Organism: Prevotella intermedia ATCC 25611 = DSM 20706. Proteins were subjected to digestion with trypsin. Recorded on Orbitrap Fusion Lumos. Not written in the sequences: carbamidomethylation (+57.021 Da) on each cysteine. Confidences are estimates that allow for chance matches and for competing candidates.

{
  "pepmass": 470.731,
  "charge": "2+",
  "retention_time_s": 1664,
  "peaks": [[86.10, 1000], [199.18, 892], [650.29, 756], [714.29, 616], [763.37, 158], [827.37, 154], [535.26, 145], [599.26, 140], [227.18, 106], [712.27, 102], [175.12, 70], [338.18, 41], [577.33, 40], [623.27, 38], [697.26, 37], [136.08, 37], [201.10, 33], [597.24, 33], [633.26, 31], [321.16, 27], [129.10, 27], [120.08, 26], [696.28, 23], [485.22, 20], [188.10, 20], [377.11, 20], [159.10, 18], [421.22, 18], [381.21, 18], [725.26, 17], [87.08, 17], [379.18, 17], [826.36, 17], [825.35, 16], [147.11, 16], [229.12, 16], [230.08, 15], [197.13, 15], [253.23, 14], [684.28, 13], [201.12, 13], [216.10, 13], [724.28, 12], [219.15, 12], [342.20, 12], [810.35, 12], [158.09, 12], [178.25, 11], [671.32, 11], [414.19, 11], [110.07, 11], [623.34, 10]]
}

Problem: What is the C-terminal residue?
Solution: R (arginine).

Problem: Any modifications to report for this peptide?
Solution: Yes. The peptide carries the following: oxidation on M5.

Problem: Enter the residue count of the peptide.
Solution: Peptide length = 7 residues.

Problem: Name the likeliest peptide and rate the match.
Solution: LIDNM(ox)YR (confidence 99%)

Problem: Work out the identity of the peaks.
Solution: 86.10 = immonium L/I, 199.18 = a2+, 650.29 = y5-CH4SO+, 714.29 = y5+, 763.37 = y6-CH4SO+, 827.37 = y6+, 535.26 = y4-CH4SO+, 599.26 = y4+, 227.18 = b2+, 175.12 = y1+, 338.18 = y2+, 697.26 = y5-NH3+, 136.08 = immonium Y, 321.16 = y2-NH3+, 696.28 = y5-H2O+, 485.22 = y3+, 377.11 = int. DNM(ox), 421.22 = y3-CH4SO+, 229.12 = int. ID, 230.08 = int. DN, 201.12 = int. ID-CO, 342.20 = b3+, 810.35 = y6-NH3+, 158.09 = y1-NH3+, 414.19 = y6++

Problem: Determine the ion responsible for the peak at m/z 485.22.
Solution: Assignment for m/z 485.22: y3+, i.e. the last 3 residues (MYR), charge 1+.

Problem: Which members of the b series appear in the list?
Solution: b2 and b3.

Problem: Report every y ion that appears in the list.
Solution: y1, y2, y3, y4, y5 and y6.

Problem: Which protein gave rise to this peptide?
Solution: Lipocalin-like domain-containing protein (CUB97_07310, A0A2M8MA30), residues 29 to 35 (not unique: other genes encoding it, 13).